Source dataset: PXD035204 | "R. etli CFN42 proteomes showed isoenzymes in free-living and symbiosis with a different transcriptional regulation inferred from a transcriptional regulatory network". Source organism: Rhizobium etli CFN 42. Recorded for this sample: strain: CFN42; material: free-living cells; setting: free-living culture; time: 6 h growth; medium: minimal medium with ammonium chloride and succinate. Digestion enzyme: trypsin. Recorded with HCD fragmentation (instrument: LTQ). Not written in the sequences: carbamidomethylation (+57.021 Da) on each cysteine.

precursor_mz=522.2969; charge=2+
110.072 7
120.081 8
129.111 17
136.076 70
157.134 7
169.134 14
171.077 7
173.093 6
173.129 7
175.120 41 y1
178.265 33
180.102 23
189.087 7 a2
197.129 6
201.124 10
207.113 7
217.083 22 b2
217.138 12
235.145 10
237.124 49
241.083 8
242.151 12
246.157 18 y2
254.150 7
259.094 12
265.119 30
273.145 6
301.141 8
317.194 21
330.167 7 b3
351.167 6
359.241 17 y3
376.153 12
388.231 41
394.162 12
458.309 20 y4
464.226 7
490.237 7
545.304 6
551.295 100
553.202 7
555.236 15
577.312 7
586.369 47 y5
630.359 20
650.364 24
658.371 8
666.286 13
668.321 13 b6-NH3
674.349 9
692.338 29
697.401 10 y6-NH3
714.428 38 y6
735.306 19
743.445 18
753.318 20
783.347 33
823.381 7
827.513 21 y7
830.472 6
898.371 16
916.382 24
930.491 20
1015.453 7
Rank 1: TDLQQVLAR
Probability: 99%
Mods: none
Molecular formula: C44H78N14O15
Intensity explained: 23%
Cleavages seen: 7 of 8